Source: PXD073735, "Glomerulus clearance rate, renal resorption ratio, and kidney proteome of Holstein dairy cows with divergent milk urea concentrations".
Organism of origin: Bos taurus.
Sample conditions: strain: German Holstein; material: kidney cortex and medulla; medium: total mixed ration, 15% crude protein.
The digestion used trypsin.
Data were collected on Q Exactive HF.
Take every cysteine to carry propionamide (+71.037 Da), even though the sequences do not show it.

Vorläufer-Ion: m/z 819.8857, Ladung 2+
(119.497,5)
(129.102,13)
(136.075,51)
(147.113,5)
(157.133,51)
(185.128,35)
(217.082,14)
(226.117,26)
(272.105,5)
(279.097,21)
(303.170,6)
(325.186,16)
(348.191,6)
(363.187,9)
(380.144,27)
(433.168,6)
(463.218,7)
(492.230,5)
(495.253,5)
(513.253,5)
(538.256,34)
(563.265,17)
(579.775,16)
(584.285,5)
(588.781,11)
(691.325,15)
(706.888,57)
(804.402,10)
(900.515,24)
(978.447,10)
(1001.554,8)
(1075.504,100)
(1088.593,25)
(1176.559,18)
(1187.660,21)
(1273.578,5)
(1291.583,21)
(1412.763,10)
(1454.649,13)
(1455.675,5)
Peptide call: AIYDTPCIQAESEK, probability 0.99
Molecular formula: C70H111N17O26S; Error: -2.3 ppm; Cleavages seen: 11 of 13; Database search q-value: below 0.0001; Taxon: Bos taurus
Identified fragments: 1075.504 y9 | 136.075 immonium Y | 157.133 a2 | 185.128 b2 | 538.256 y9^2 | 380.144 internal YDT | 1291.583 y11 | 279.097 internal YD | 1176.559 y10 | 563.265 y5 | 579.775 y10-H2O^2 | 691.325 y6 | 217.082 internal DT | 1454.649 y12 | 129.102 y1-H2O | 588.781 y10^2 | 804.402 y7 | 978.447 y8 | 363.187 y3 | 463.218 b4 | 348.191 b3 | 492.230 y4 | 272.105 internal PC | 584.285 internal PCIQA | 1273.578 y11-H2O | 147.113 y1
Likely co-fragmented peptide: KVPQVSTPTLVEVSR [z=2] - 900.515 y8 | 1001.554 y9 | 1088.593 y10 | 1187.660 y11 | 1412.763 y13